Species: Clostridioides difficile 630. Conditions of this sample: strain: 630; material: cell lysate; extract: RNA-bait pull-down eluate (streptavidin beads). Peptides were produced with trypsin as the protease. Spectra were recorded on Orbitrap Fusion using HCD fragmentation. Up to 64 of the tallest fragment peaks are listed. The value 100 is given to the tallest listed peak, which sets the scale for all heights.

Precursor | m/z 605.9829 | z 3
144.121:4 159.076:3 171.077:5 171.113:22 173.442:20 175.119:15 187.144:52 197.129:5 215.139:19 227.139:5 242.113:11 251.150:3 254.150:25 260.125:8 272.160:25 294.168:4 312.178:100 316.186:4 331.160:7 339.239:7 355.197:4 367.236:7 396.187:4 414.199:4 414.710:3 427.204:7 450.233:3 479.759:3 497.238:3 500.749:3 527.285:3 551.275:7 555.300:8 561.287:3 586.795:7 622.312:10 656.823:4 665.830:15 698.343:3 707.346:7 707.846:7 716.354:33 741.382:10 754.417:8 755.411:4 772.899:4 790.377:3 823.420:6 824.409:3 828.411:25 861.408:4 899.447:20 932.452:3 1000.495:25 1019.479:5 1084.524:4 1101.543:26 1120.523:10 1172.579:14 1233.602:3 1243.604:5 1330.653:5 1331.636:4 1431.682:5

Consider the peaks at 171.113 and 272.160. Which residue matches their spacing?
The separation is 101.047, consistent with threonine (T) at residue mass 101.048.

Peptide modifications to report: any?
No, nothing to report.

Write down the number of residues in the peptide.
Residue count: 17.

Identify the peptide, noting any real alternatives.
GITITSAATTASWKDHR (99%)

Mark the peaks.
159.076 = int SA; 171.113 = b2; 175.119 = y1; 187.144 = int IT-CO; 197.129 = int IT-H2O; 215.139 = int IT; 242.113 = int TSA-H2O; 254.150 = b3-H2O; 260.125 = int TSA; 272.160 = b3; 294.168 = y2-H2O; 312.178 = y2; 316.186 = int TIT; 331.160 = int TSAA; 367.236 = b4-H2O; 414.710 = y6++; 427.204 = y3; 450.233 = y7++; 500.749 = y8++; 551.275 = y9++; 555.300 = y4; 586.795 = y10++; 622.312 = y11++; 656.823 = y12-H2O++; 665.830 = y12++; 707.346 = y13-H2O++; 707.846 = y13-NH3++; 716.354 = y13++; 741.382 = y5; 772.899 = y14++; 823.420 = y15++; 828.411 = y6; 899.447 = y7; 1000.495 = y8; 1084.524 = y9-NH3; 1101.543 = y9; 1172.579 = y10; 1243.604 = y11; 1330.653 = y12; 1431.682 = y13